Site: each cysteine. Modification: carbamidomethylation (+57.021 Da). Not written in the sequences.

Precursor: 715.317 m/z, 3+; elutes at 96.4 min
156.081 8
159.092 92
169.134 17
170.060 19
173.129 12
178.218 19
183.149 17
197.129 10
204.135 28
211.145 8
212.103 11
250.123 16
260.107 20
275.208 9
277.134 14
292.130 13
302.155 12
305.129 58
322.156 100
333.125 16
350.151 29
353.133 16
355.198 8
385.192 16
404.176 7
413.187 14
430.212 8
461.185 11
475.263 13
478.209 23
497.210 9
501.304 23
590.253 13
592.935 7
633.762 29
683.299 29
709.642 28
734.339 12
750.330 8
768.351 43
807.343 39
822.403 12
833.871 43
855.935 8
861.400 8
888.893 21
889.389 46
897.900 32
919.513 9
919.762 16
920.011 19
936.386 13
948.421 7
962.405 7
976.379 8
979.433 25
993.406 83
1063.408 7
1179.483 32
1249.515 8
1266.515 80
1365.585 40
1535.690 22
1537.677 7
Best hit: WYQMGIVSWGEGCDRDGK, probability 0.99
Calculated monoisotopic mass: 2142.9251 Da; Observed mass: 2142.929 Da
Fragment annotation:
* 204.135 = y2
* 475.263 = y4
* 750.330 = y6
* 807.343 = y7
* 404.176 = y7²⁺
* 936.386 = y8
* 993.406 = y9
* 497.210 = y9²⁺
* 1179.483 = y10
* 590.253 = y10²⁺
* 1266.515 = y11
* 633.762 = y11²⁺
* 1365.585 = y12
* 683.299 = y12²⁺
* 1535.690 = y14
* 768.351 = y14²⁺
* 833.871 = y15²⁺
* 897.900 = y16²⁺
* 979.433 = y17²⁺
* 350.151 = b2
* 478.209 = b3
* 976.379 = y9-NH3
* 888.893 = y16-H2O²⁺
* 889.389 = y16-NH3²⁺
* 461.185 = b3-NH3
* 861.400 = b7-NH3
* 948.421 = b8-NH3
* 962.405 = b16-NH3²⁺
* 322.156 = a2
* 709.642 = p-NH3³⁺
* 260.107 = internal-QM
* 292.130 = internal-YQ
* 302.155 = internal-MGI
* 430.212 = internal-QMGI
* 159.092 = immonium W

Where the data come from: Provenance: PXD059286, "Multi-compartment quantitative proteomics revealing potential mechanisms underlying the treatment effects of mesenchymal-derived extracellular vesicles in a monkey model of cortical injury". Material from Macaca mulatta was analysed. For digestion, trypsin was used. Acquisition details: instrument Orbitrap Fusion Lumos, fragmentation HCD.